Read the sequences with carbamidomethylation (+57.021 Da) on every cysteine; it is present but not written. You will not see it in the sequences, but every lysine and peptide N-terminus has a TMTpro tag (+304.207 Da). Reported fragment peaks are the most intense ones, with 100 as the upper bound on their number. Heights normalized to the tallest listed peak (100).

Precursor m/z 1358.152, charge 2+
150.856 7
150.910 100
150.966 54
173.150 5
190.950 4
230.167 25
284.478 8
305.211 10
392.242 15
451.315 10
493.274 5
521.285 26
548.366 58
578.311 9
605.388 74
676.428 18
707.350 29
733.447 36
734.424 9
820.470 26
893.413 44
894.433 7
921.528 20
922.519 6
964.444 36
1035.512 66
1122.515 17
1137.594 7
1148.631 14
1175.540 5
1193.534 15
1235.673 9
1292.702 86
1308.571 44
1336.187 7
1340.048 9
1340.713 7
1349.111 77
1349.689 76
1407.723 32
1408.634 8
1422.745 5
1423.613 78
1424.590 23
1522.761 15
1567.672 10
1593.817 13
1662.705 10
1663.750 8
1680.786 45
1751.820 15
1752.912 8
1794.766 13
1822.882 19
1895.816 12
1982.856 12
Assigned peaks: 305.211 is whole tag; 392.242 is b1; 451.315 is y1; 521.285 is b2; 548.366 is y2; 578.311 is b3; 605.388 is y3; 676.428 is y4; 707.350 is b4; 733.447 is y5; 820.470 is y6; 893.413 is b6; 921.528 is y7; 964.444 is b7; 1122.515 is b9; 1148.631 is y9; 1175.540 is b10-H2O; 1193.534 is b10; 1235.673 is y10; 1292.702 is y11; 1308.571 is b11; 1407.723 is y12; 1423.613 is b12; 1522.761 is y13; 1567.672 is b14; 1593.817 is y14; 1662.705 is b15-H2O; 1794.766 is b16; 1822.882 is y17; 1895.816 is b17; 1982.856 is b18
Candidate peptides:
* SEGEGEAASADDGSLNTSGAGPK (0.99)
Mods: only the fixed ones
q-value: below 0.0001
From protein: BRISC and BRCA1-A complex member 1 (BABAM1, Q9NWV8)
Residues: 49-71
Neutral mass: 2714.289 Da

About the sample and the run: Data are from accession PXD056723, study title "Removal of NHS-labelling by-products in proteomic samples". Species in the dataset: Homo sapiens and Bos taurus. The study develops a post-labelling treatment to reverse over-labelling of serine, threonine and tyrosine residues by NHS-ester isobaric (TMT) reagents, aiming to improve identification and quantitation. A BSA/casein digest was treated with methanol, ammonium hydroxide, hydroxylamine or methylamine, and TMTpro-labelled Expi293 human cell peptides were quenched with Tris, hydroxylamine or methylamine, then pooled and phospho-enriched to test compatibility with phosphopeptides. The sample: strain: Expi293; material: cell line tryptic peptides; treatment: Tris quench. The digesting enzyme was trypsin. Mass spectrometer Orbitrap Ascend, fragmentation HCD.